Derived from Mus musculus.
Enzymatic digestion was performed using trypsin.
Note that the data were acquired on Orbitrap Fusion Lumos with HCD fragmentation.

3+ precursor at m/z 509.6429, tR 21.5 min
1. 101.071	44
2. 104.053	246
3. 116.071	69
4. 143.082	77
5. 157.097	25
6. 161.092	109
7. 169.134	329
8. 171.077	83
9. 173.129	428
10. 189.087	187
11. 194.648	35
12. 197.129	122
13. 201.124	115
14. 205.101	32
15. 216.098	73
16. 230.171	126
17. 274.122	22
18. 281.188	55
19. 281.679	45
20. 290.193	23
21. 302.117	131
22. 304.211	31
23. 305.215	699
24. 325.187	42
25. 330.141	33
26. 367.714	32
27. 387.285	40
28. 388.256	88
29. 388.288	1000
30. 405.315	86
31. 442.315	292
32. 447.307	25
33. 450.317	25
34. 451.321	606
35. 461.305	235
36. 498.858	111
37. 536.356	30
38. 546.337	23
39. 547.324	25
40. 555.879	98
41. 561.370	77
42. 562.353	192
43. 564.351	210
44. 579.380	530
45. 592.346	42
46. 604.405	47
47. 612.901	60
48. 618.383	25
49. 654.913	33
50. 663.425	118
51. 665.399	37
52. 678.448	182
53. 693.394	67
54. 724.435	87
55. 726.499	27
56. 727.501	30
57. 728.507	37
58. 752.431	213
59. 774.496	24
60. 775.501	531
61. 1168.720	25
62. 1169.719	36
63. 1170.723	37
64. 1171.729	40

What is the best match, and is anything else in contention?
{"STMK[TMTpro]PVQK[TMTpro]": "fairly high, 90%"}

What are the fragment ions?
101.071,immonium Q
104.053,immonium M
161.092,a2
171.077,b2-H2O
189.087,b2
281.679,y2-NH3²⁺
290.193,y2²⁺
302.117,b3-H2O
305.215,cleaved tag
325.187,internal-PVQ
367.714,b4-H2O²⁺
388.256,y4²⁺
451.321,y1
561.370,y2-H2O
562.353,y2-NH3
579.380,y2
604.405,y5²⁺
665.399,internal-TMK[TMTpro]
678.448,y3
724.435,a4
752.431,b4
775.501,y4

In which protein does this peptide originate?
Endoplasmic reticulum chaperone BiP (Hspa5, P20029), residues 338 to 345.

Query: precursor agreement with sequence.
Compared with the calculated m/z (509.6455), the error amounts to -5.1 ppm.

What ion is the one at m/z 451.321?
m/z 451.321 corresponds to y1, i.e. the last residue (K), charge 1+.

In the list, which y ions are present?
y1, y2, y3, y4 and y5.